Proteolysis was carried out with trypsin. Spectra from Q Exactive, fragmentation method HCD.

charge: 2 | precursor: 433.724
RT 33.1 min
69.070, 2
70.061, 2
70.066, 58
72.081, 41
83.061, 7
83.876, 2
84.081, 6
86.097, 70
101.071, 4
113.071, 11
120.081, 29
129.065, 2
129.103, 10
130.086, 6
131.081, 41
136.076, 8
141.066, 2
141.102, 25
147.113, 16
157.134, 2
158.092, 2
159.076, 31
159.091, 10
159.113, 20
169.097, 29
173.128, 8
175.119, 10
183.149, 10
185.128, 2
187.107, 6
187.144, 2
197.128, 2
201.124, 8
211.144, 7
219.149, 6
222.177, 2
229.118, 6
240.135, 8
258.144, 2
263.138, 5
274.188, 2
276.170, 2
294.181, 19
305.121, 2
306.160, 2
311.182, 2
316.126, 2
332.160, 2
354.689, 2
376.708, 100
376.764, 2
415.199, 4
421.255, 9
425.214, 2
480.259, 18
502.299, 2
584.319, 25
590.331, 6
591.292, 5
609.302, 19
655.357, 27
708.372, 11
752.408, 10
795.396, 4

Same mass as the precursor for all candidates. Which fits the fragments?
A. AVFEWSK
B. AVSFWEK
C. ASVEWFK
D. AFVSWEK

Choice C, ASVEWFK. Matching the b and y ions to the spectrum gives 2 for A, 5 for B, 9 for C and 3 for D.

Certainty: 99%
Peak annotations:
immonium V: 72.081
immonium K-17: 84.081
immonium F: 120.081
y(1)-18: 129.103
y(1)-17: 130.086
a(2): 131.081
b(2)-18: 141.066
y(1): 147.113
b(2): 159.076
immonium W: 159.091
b(3)-18: 240.135
b(3): 258.144
y(2)-18: 276.170
y(2): 294.181
y(5)(2+): 354.689
internal VEW: 415.199
prec-17(2+): 425.214
y(3): 480.259
y(4)-18: 591.292
y(4): 609.302
y(5): 708.372
y(6): 795.396
Likely also present: IPAYFVR (2+, m/z 433.25): y(1) 175.119, b(2) 211.144, y(2) 274.188, y(3) 421.255, y(4) 584.319, y(5) 655.357, y(6) 752.408